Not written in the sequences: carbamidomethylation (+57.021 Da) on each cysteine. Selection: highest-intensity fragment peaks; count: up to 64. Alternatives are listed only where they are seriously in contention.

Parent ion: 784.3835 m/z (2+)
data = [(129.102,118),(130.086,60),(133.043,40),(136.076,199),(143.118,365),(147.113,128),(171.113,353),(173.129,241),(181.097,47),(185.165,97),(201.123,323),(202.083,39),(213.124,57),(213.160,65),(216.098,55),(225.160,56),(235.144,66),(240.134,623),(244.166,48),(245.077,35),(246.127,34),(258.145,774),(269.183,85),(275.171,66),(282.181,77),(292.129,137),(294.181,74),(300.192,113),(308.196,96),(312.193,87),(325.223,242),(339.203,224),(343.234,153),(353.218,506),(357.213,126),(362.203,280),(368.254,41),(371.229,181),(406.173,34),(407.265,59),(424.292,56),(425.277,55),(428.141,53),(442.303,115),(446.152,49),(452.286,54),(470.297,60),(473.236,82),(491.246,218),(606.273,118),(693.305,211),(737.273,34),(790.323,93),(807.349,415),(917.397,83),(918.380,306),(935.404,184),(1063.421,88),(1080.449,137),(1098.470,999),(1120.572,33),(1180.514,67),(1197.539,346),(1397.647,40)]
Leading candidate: GLSLVYQNSDESQK [99%]
Error: -0.1 ppm; Measured neutral mass: 1566.752 Da; Stretches of unproven order: G1-L2
Matched peaks: 129.102 [y(1)-H2O]; 130.086 [y(1)-NH3]; 136.076 [imm(Y)]; 143.118 [a(2)]; 147.113 [y(1)]; 171.113 [b(2)]; 173.129 [int. LS-CO]; 185.165 [int. LV-CO]; 201.123 [int. LS]; 202.083 [int. NS]; 213.160 [int. LV]; 216.098 [int. SQ]; 240.134 [b(3)-H2O]; 245.077 [int. DE]; 258.145 [b(3)]; 275.171 [y(2)]; 282.181 [int. SLV-H2O]; 292.129 [int. YQ]; 300.192 [int. SLV]; 343.234 [a(4)]; 353.218 [b(4)-H2O]; 362.203 [y(3)]; 371.229 [b(4)]; 406.173 [int. YQN]; 442.303 [a(5)]; 446.152 [int. NSDE]; 452.286 [b(5)-H2O]; 470.297 [b(5)]; 473.236 [y(4)-H2O]; 491.246 [y(4)]; 606.273 [y(5)]; 693.305 [y(6)]; 790.323 [y(7)-NH3]; 807.349 [y(7)]; 917.397 [y(8)-H2O]; 918.380 [y(8)-NH3]; 935.404 [y(8)]; 1098.470 [y(9)]; 1180.514 [y(10)-NH3]; 1197.539 [y(10)]; 1397.647 [y(12)]

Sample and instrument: The study covers Spodoptera frugiperda and Trichoplusia ni. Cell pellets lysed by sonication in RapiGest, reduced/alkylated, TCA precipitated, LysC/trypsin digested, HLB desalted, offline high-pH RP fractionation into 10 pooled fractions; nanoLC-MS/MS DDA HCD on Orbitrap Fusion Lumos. Conditions of this sample: strain: Sf21; material: cells; extract: tryptic peptides, high pH reversed-phase prefractionated; method: MaxQuant Andromeda peak list, HCD FTMS. Protease for the digest: trypsin. Fragments with a clear isotope pattern were recalculated as singly charged ions.